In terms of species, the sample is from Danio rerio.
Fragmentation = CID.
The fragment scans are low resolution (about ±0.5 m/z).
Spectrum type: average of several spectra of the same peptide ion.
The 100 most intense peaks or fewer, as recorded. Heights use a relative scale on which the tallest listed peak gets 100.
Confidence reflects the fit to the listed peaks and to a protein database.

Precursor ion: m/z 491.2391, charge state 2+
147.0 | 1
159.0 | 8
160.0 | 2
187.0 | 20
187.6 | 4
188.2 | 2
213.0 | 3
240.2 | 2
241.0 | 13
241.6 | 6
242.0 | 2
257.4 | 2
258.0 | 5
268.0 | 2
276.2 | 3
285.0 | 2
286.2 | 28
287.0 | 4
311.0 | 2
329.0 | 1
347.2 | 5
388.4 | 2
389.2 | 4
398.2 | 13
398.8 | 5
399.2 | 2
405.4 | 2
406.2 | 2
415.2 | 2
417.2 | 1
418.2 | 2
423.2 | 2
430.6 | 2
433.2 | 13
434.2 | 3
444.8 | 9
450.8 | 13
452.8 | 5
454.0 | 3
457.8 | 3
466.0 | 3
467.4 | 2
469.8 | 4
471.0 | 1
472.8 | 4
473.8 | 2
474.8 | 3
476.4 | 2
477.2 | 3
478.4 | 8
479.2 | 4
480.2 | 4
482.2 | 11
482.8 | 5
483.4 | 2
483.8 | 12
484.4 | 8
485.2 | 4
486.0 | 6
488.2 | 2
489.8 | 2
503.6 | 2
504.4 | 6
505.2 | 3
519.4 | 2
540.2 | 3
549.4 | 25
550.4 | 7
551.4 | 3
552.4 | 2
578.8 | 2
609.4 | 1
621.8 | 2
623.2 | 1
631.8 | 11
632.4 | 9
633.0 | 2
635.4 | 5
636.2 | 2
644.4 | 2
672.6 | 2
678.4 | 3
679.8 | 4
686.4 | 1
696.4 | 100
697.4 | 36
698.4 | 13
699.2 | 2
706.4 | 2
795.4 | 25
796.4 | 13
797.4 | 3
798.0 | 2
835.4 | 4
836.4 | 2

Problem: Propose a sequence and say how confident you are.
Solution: {"DAVFAMAEK": "very strong, 99%"}

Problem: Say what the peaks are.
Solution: 187.0 b_2; 276.2 y_2; 286.2 b_3; 347.2 y_3; 398.2 y_7²⁺; 415.2 b_4-H2O; 433.2 b_4; 434.2 b_4 M+1; 478.4 y_4; 482.2 prec-H2O²⁺; 504.4 b_5; 505.2 b_5 M+1; 549.4 y_5; 550.4 y_5 M+1; 635.4 b_6; 696.4 y_6; 697.4 y_6 M+1; 706.4 b_7; 795.4 y_7; 796.4 y_7 M+1; 835.4 b_8; 836.4 b_8 M+1